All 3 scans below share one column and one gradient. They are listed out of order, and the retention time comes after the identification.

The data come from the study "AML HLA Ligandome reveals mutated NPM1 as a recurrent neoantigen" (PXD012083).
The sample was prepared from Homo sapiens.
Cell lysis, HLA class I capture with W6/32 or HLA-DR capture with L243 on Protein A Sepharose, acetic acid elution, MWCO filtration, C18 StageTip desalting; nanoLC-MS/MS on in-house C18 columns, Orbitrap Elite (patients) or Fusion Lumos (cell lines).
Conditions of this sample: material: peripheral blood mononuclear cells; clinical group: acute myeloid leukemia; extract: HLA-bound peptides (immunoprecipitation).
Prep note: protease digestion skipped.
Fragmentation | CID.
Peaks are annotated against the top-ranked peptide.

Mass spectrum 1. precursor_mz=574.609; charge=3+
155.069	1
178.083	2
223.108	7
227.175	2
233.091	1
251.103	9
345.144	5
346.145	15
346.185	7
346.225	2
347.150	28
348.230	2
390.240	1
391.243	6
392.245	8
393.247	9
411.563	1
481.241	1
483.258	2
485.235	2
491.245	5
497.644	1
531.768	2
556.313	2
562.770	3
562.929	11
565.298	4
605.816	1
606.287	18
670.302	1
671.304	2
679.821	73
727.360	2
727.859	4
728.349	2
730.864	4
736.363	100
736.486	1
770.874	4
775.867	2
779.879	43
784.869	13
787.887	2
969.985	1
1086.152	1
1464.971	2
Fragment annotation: 223.108: a2 | 233.091: b2-H2O | 251.103: b2 | 481.241: y8++ | 491.245: y12+++ | 562.770: y9++ | 606.287: y10++ | 671.304: y11-NH3++ | 679.821: y11++ | 727.360: y12-H2O++ | 730.864: b12++ | 736.363: y12++ | 770.874: y13-H2O++ | 779.879: y13++ | 787.887: b13++
Likeliest peptide: YSIFSYATKRQDNE [very high]
tR = 94.5 min

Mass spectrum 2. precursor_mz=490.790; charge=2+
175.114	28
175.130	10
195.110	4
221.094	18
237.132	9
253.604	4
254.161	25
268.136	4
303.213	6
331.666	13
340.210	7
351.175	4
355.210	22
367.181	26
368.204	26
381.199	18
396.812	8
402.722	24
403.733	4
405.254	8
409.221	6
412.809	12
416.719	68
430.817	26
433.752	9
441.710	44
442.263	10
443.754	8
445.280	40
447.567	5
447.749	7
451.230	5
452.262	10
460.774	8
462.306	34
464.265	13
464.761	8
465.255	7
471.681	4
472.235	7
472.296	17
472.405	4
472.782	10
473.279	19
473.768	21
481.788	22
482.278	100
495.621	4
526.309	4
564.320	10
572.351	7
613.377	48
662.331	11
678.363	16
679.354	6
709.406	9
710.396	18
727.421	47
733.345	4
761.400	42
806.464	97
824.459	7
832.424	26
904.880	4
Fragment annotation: 237.132: b2-NH3 | 254.161: b2 | 303.213: y2 | 340.210: a3 | 351.175: b3-NH3 | 368.204: b3 | 403.733: b7++ | 433.752: y7-NH3++ | 442.263: y7++ | 465.255: b4 | 481.788: precursor-H2O++ | 482.278: precursor-NH3++ | 564.320: b5 | 613.377: y5 | 678.363: b6 | 710.396: y6-NH3 | 727.421: y6 | 806.464: b7
Likeliest peptide: PRNPVNKR [very high]
tR = 48.4 min

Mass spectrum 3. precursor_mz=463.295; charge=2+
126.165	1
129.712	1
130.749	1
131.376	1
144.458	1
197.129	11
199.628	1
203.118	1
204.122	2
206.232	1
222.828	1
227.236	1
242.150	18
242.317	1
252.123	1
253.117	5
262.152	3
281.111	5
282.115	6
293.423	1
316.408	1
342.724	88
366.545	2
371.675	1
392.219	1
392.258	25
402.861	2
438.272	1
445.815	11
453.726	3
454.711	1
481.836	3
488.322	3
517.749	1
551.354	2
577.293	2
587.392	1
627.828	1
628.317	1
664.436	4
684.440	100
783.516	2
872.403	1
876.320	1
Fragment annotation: 197.129: internal-VP | 242.150: b3 | 262.152: y2 | 342.724: y6++ | 392.258: y7++ | 438.272: b5 | 488.322: y4 | 551.354: b6 | 587.392: y5 | 664.436: b7 | 684.440: y6 | 783.516: y7
Likeliest peptide: AAVPVIISR [very high]
tR = 75.7 min